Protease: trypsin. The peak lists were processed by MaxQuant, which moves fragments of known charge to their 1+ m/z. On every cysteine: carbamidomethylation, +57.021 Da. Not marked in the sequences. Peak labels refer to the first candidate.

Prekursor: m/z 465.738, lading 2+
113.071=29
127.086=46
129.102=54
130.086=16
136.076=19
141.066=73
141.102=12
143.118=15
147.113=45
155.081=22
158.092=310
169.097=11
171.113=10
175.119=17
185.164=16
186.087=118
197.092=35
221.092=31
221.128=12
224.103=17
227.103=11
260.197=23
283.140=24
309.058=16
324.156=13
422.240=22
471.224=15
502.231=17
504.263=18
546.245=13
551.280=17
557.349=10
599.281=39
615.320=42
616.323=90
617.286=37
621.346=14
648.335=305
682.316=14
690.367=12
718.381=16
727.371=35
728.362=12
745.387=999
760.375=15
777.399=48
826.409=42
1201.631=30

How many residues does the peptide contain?
Peptide length = 8 residues.

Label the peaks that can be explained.
147.113  y1
422.240  y3
551.280  y4
648.335  y5
745.387  y6
186.087  b2
283.140  b3
129.102  y1-H2O
130.086  y1-NH3
727.371  y6-H2O
728.362  y6-NH3
158.092  a2
141.102  internal-AP-CO
169.097  internal-AP
227.103  internal-PE
324.156  internal-PPE
471.224  internal-PPEF
502.231  internal-PEFQ
599.281  internal-PPEFQ

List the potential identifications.
NAPPEFQK
Confidence: very strong

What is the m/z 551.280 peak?
m/z 551.280 is assigned as y4, that is, the last 4 residues (EFQK), charge 1+.

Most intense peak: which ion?
m/z 745.387 corresponds to y6, i.e. the last 6 residues (PPEFQK), charge 1+.